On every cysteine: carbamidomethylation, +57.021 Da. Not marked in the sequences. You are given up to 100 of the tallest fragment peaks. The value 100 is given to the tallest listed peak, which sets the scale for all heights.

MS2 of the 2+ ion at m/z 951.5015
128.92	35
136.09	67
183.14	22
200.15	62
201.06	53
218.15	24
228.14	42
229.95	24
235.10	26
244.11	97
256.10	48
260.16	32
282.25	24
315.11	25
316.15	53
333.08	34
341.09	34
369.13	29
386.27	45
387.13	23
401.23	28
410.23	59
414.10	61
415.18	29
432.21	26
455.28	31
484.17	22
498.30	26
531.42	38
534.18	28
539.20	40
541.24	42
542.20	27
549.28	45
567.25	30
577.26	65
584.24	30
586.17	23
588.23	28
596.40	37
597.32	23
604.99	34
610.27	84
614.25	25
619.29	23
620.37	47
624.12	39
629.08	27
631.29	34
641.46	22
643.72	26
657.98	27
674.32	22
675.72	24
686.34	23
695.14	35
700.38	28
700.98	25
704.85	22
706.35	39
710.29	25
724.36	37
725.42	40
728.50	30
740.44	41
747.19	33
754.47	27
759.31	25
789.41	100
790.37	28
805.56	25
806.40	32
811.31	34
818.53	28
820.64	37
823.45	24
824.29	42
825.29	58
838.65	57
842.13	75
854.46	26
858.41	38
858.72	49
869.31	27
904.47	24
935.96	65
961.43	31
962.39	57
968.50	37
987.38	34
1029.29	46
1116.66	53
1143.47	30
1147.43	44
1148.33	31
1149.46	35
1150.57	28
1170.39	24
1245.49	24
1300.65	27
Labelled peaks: 136.09 Imm-Y, 200.15 a(2), 218.15 y(2), 228.14 b(2), 315.11 b(3), 333.08 y(3), 414.10 b(4), 432.21 y(4), 577.26 b(5), 584.24 y(6)-H2O, 674.32 b(6), 700.38 b(13)^2+, 759.31 a(7), 858.41 b(8), 1300.65 b(12)
Rank 1: KVSVYPLAQEANVAVDQA
Chance of being right: 99%
Modifications: none | Molecular formula: C84H136N22O28 | Mass error: -0.5 ppm | Organism: Trichodesmium erythraeum | Observed mass: 1900.988 Da | Residues whose order the peaks leave open: K1-V2, L7-A8, Q9-N12, Q17-A18

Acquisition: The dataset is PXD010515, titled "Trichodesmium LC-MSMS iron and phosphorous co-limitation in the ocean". Source organism: Trichodesmium erythraeum IMS101. Recorded for this sample: strain: IMS101. Proteins were subjected to digestion with trypsin. Spectrometer: Orbitrap Fusion. The fragment scans are low resolution (about ±0.5 m/z).